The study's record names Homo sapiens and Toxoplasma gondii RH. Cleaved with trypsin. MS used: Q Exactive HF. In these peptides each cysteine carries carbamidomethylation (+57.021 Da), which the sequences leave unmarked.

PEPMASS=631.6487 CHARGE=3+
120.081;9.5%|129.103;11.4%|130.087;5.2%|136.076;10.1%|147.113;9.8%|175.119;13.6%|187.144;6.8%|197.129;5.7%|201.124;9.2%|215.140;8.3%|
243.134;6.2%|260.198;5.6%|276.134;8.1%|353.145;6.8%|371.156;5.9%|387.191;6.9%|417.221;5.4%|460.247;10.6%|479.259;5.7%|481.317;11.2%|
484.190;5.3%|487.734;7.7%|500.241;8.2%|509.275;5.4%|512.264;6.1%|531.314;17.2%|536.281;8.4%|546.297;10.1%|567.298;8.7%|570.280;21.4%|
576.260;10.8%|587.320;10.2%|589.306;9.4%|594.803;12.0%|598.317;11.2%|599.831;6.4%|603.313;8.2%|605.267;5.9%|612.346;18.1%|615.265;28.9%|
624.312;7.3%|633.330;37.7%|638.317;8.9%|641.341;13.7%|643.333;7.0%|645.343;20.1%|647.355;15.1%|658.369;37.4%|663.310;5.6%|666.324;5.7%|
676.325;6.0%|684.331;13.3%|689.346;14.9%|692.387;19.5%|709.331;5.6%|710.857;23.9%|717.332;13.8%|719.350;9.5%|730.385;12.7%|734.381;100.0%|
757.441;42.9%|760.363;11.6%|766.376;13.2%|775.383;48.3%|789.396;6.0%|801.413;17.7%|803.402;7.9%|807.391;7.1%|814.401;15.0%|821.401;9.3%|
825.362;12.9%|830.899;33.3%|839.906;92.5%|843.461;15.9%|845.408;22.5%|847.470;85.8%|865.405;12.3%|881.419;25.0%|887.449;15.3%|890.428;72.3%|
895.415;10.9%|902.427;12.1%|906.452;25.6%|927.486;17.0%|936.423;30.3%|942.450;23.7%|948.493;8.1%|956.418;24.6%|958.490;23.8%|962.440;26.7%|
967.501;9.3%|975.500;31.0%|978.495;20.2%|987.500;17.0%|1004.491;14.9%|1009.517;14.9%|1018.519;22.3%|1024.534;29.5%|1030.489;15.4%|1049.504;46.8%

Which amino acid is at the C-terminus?
Lysine [K].

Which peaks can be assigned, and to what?
147.113 [y1 +K], 260.198 [y2 +L], 719.350 [y6], 1004.491 [y8 +RE], 594.803 [y10²⁺ +AI], 645.343 [y11²⁺ +T], 710.857 [y12²⁺ +M], 775.383 [y13²⁺ +E], 839.906 [y14²⁺ +E], 890.428 [y15²⁺ +T], 215.140 [b2 +LT], 709.331 [b12²⁺], 129.103 [y1-H2O], 130.087 [y1-NH3], 766.376 [y13-H2O²⁺], 830.899 [y14-H2O²⁺], 881.419 [y15-H2O²⁺], 197.129 [b2-H2O], 865.405 [b15-NH3²⁺], 187.144 [a2], 417.221 [int MTAI]

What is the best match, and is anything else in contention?
LTEEMTAIREENESLK
How sure: almost certain, 99%

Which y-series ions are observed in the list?
y1, y2, y6, y8, y10, y11, y12, y13, y14 and y15.

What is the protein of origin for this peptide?
Kelch motif domain-containing protein (BN1205_045600, A0A125YTK6, Toxoplasma gondii), residues 504 to 519.

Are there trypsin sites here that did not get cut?
1 in total, after R9.